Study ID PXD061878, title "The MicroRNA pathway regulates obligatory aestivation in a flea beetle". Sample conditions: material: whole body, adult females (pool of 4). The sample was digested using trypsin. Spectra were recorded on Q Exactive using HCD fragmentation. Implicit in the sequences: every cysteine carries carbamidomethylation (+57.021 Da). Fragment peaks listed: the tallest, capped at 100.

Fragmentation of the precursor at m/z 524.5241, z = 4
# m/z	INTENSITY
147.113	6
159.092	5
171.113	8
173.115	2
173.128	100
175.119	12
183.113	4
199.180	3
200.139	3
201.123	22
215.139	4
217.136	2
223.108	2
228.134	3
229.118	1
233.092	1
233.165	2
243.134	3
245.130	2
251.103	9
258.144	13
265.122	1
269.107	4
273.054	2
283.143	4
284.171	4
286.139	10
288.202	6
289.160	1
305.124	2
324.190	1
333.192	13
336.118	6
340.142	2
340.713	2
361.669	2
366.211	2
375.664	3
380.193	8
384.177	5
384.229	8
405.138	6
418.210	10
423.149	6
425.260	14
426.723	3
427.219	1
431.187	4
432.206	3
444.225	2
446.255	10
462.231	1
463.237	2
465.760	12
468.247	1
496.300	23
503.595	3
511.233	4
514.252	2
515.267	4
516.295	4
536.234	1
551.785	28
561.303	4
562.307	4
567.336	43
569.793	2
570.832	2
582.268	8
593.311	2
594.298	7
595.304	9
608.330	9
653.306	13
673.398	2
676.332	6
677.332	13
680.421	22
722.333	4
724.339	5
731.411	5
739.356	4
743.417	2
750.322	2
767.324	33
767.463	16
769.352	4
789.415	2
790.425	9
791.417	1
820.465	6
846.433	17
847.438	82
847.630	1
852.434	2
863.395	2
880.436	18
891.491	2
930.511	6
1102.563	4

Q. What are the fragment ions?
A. y1 +R 175.119, y2 +I 288.202, y3 +H 425.260, y4 +A 496.300, y5 +A 567.336, y5++ 284.171, y6 +L 680.421, y6++ 340.713, y7++ +S 384.229, y8 +Y 930.511, y8++ 465.760, y10 +GD 1102.563, y10++ 551.785, y11++ +L 608.330, b2 +LE 243.134, b3 +H 380.193, b4 +M 511.233, b5 +A 582.268, b6 +A 653.306, b7++ +N 384.177, b8 +I 880.436, b7-NH3 750.322, b7-NH3++ 375.664, b8-NH3++ 432.206, a2 215.139, a8 852.434, internal-LGD 286.139, internal-GDY 336.118, internal-HMA 340.142, internal-GDYS 423.149

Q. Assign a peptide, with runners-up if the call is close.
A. LEHMAANILGDYSLAAHIR 0.99

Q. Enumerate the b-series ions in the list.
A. b2, b3, b4, b5, b6, b7 and b8.

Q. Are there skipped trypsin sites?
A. Missed sites: 0.